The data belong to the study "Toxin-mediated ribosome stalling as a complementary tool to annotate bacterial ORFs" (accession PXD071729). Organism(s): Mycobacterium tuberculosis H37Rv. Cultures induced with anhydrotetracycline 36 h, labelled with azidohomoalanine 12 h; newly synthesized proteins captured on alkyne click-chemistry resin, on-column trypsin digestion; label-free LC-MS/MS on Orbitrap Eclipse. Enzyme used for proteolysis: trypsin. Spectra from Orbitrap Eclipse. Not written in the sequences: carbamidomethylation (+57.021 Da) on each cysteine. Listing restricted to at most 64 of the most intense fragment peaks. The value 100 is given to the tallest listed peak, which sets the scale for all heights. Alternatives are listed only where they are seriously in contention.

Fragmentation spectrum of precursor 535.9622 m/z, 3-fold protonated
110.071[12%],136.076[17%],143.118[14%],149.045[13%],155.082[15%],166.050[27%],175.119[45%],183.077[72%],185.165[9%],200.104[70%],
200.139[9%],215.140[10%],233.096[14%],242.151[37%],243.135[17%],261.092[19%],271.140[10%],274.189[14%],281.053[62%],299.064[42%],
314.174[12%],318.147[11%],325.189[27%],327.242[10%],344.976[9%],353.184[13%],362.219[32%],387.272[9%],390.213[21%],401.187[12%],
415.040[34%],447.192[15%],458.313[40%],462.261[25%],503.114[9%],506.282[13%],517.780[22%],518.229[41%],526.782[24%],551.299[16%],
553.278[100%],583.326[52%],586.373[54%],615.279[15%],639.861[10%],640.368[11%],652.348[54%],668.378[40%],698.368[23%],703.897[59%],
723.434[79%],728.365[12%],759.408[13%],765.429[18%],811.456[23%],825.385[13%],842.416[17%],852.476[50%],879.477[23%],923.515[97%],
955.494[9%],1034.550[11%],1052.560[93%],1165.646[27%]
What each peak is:
- H immonium, 110.071
- y1, 175.119
- b2-NH3, 183.077
- b2, 200.104
- LE-CO internal, 215.140
- AGL internal, 242.151
- LE internal, 243.135
- b3, 271.140
- y2, 274.189
- LEA internal, 314.174
- y6++, 362.219
- y3, 387.272
- y4, 458.313
- y8++, 462.261
- y9-H2O++, 517.780
- y9++, 526.782
- y10++, 583.326
- y5, 586.373
- y11++, 639.861
- y11++ M+1, 640.368
- y12++, 668.378
- y13++, 703.897
- y6, 723.434
- y14-NH3++, 759.408
- y7, 852.476
- y8, 923.515
- y9-H2O, 1034.550
- y9, 1052.560
- y10, 1165.646
Putative peptide: AQAGLLEAEHQAIVR
Probability correct: 0.99
Not ruled out: none found
Chemical formula: C69H116N22O22 | Theoretical neutral mass: 1604.8635 Da | Intensity explained: 57% | Bond coverage: 13 of 14 | Protein's organism: Mycobacterium tuberculosis | Order not fixed by the main ion series: A1-Q2